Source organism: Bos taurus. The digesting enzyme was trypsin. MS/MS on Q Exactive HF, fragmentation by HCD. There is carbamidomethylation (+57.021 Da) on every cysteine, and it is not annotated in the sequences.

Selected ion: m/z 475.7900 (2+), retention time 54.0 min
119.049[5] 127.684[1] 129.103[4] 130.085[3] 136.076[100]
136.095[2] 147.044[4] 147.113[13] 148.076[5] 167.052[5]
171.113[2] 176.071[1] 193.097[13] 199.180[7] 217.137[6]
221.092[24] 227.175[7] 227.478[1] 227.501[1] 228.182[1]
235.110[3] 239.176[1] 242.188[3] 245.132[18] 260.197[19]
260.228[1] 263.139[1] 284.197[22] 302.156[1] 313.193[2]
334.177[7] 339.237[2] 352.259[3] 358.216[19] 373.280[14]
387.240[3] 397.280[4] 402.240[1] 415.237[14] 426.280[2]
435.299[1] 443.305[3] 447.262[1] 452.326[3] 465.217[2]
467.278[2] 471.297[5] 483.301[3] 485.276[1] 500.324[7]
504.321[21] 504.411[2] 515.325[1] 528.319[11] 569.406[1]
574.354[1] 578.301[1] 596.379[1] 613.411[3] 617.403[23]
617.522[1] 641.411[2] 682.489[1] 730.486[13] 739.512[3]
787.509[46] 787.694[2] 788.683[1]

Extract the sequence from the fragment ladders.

The 2+ precursor at m/z 475.7900 corresponds to a neutral mass of 949.565 Da.

y series, read from the C-terminus, beginning at water plus a proton (19.018):
y1 147.113: +128.095 = K
y2 260.197: +113.084 = L/I
y3 373.280: +113.083 = L/I
y4 504.321: +131.041 = M
y5 617.403: +113.082 = L/I
y6 730.486: +113.083 = L/I
y7 787.509: +57.023 = G
MH+ - last y ion: 163.06 = Y

Series: b; read from: N-terminus; start: a proton (1.007):
b2 221.092: +220.085 = tentatively G + Y, order unknown
b3 334.177: +113.085 = L/I
b4 447.262: +113.085 = L/I
b5 578.301: +131.039 = M
Mass difference, last b ion to MH+ minus H2O: 354.26 = a gap, not read here

Sequence matched: YGLLMLLK (theoretical mass 949.567 Da). Telling L from I takes more than these masses.

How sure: 99%
Peak annotations:
129.103	y1-H2O
130.085	y1-NH3
136.076	imm. Y
147.113	y1
171.113	int GL
193.097	a2
199.180	int LL-CO
217.137	int LM-CO
221.092	b2
227.175	int LL
242.188	y2-H2O
245.132	int LM
260.197	y2
284.197	int GLL
334.177	b3
358.216	int LLM
373.280	y3
415.237	int GLLM
447.262	b4
467.278	precursor-NH3(2+)
471.297	int LLML
504.321	y4
578.301	b5
617.403	y5
730.486	y6
787.509	y7